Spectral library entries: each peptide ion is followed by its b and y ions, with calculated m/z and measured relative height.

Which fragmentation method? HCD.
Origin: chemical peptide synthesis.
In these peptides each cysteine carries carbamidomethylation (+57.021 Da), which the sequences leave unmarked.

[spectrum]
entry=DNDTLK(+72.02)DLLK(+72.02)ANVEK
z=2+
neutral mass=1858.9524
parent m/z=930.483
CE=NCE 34
147.113 | 34 y1,
230.077 | 30 b2,
276.155 | 23 y2,
345.104 | 37 b3,
375.224 | 22 y3,
446.152 | 41 b4,
489.267 | 42 y4,
559.236 | 12 b5,
560.304 | 65 y5,
759.352 | 9 b6,
760.420 | 72 y6,
873.504 | 45 y7,
986.588 | 37 y8,
987.463 | 10 b8,
1101.615 | 100 y9,
1301.731 | 80 y10,
1414.815 | 26 y11

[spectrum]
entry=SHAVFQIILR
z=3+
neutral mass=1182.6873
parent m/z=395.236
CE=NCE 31
144.605 | 1 y2^2,
175.119 | 30 y1,
201.147 | 5 y3^2,
225.098 | 22 b2,
257.689 | 1 y4^2,
271.640 | 3 b5^2,
288.203 | 35 y2,
296.135 | 52 b3,
335.669 | 3 b6^2,
392.211 | 1 b7^2,
395.204 | 100 b4,
401.287 | 88 y3,
480.305 | 1 y8^2,
514.371 | 63 y4,
542.272 | 28 b5,
642.430 | 6 y5,
670.331 | 23 b6,
783.415 | 5 b7,
789.498 | 1 y6,
896.499 | 1 b8

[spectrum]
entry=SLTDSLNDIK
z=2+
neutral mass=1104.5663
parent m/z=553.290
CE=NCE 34
147.113 | 68 y1,
201.123 | 96 b2,
260.197 | 42 y2,
302.171 | 10 b3,
375.224 | 8 y3,
489.267 | 23 y4,
602.351 | 17 y5,
689.383 | 53 y6,
731.357 | 16 b7,
804.410 | 50 y7,
905.457 | 100 y8